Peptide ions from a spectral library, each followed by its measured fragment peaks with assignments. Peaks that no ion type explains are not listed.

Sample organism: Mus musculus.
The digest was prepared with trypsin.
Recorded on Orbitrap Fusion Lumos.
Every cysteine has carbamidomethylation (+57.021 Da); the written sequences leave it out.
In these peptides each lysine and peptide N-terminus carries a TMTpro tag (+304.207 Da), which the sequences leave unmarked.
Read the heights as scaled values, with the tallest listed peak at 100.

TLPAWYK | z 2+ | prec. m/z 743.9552
136.0765:49(Y immonium) 159.0919:59(W immonium) 305.2161:80(whole tag) 406.2637:47(b1) 421.1908:11(internal-AWY) 451.3230:100(y1) 519.3505:42(b2) 614.3912:25(y2) 687.4427:11(b4) 800.4704:20(y3)
968.5593:37(y5)
Posterior probability: 98%

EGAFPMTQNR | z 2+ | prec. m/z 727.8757
120.0814:22(F immonium) 158.0930:21(y1-NH3) 175.1192:100(y1) 272.1370:33(y2-NH3) 305.2163:38(whole tag) 434.2635:21(b1) 518.2736:17(y4) 534.3236:17(a3) 562.3179:39(b3) 572.2558:16(internal-PMTQN)
709.3890:63(b4) 718.8636:31(p-H2O²⁺) 746.3656:48(y6) 876.4098:20(y7-NH3) 937.4819:19(b6) 1021.4974:56(y9)
Posterior probability: 99%

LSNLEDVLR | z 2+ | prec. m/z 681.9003
102.0553:25(E immonium) 158.0926:12(y1-NH3) 175.1195:90(y1) 271.1774:15(y2-NH3) 288.2031:14(y2) 305.2159:28(whole tag) 387.2732:100(y3) 390.3058:17(a1) 418.2997:39(b1) 485.2747:9(y4-NH3)
502.2990:29(y4) 505.3326:10(b2) 732.4616:13(b4) 744.4259:10(y6) 841.4456:10(y7-NH3) 861.5034:12(b5) 945.5026:23(y8) 976.5344:64(b6) 1188.6831:11(b8)
Posterior probability: 99%

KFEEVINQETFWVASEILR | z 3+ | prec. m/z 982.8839
101.0707:8(Q immonium) 120.0813:27(F immonium) 159.0930:21(W immonium) 175.1204:43(y1) 243.1092:11(internal-NQ) 401.2869:14(y3) 571.8387:100(b4²⁺) 617.3699:12(y5) 621.3762:74(b5²⁺) 677.9153:48(b6²⁺)
688.4035:39(y6) 734.9406:38(b7²⁺) 787.4651:45(y7) 798.9846:11(b8²⁺) 905.5082:32(b10-NH3²⁺) 973.5590:47(y8) 987.5618:19(b11²⁺) 1120.6295:21(y9) 1121.6251:31(b13-NH3²⁺) 1221.6649:33(y10)
1222.6697:37(y10 13C) 1241.7572:11(b5) 1350.7284:20(y11) 1351.7211:22(y11 13C)
Posterior probability: 99%

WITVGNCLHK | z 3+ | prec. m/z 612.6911
110.0718:100(H immonium) 159.0926:11(W immonium) 173.1292:7(internal-TV-CO) 201.1248:6(internal-TV) 294.6959:28(y2²⁺) 305.2162:42(whole tag) 451.3222:87(y1) 463.3011:12(a1) 491.2963:47(b1) 588.3816:49(y2)
604.3799:43(b2) 687.4181:22(b3-H2O) 701.4653:10(y3) 705.4304:44(b3) 786.4835:9(b4-H2O) 804.5001:15(b4) 861.5121:19(b5) 975.5665:13(b6) 1032.5663:8(y6) 1135.6016:5(b7)
1232.6895:6(y8)
Posterior probability: 99%

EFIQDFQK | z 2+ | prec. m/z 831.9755
101.0715:8(Q immonium) 120.0814:24(F immonium) 244.0940:11(internal-QD) 305.2158:41(whole tag) 406.2629:22(a1) 434.2586:100(b1) 451.3211:65(y1) 504.2480:5(internal-FIQD) 553.3320:21(a2) 561.3669:6(y2-H2O)
579.3812:25(y2) 581.3273:96(b2) 666.4181:21(a3) 694.4117:49(b3) 726.4495:51(y3) 794.4701:8(a4) 822.4706:28(b4) 823.4603:7(p-NH3²⁺) 841.4756:24(y4) 937.5004:69(b5)
952.5085:11(y5-NH3) 969.5291:19(y5) 1056.5780:8(a6) 1082.6276:9(y6) 1084.5713:15(b6) 1212.6340:16(b7) 1229.6793:12(y7)
Posterior probability: 99%